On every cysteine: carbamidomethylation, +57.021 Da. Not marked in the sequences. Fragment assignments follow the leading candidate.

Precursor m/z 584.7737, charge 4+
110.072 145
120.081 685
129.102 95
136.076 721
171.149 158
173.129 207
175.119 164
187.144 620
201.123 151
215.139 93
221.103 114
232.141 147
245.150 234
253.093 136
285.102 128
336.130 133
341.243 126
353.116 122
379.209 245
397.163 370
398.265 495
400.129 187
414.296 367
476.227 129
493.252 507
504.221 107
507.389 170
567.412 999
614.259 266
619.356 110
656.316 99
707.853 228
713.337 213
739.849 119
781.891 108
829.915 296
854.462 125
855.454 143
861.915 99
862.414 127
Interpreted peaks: 110.07 imm H | 120.08 imm F | 136.08 imm Y | 175.12 y_1 | 187.14 a_2 | 215.14 b_2 | 232.14 y_2 | 253.09 int(HD) | 285.10 int(M[Oxidation]H) | 379.21 y_3 | 400.13 int(M[Oxidation]HD) | 476.23 y_4-NH3 | 493.25 y_4 | 614.26 b_5 | 656.32 y_5 | 707.85 y_12-CH4SO^2 | 713.34 y_6 | 739.85 y_12^2 | 829.92 y_14-CH4SO^2 | 861.92 y_14^2 | 862.41 y_14^2 13C
First choice: TIM[Oxidation]HDPFAM[Oxidation]RPFFGYNFGR - 99%
Modifications: oxidation on M3 and oxidation on M9
Formula: C108H150N28O27S2
Theoretical neutral mass: 2335.0667 Da
Share of listed intensity explained: 55%
Bonds covered: 9 of 18
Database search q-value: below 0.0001
Source protein: Phosphoenolpyruvate carboxykinase [GTP], mitochondrial (Pck2, Q8BH04)
Residues: 492-510
Taxon: Mus musculus
Observed mass: 2335.066 Da

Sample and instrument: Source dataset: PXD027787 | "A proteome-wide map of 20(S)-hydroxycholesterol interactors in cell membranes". The origin of the sample is Mus musculus. Experimental condition: strain: NIH3T3; material: cell lysate; extract: biotinylated 20(S)-hydroxycholesterol probe pulldown. The peptides come from proteins digested with trypsin. The spectra were recorded with HCD fragmentation.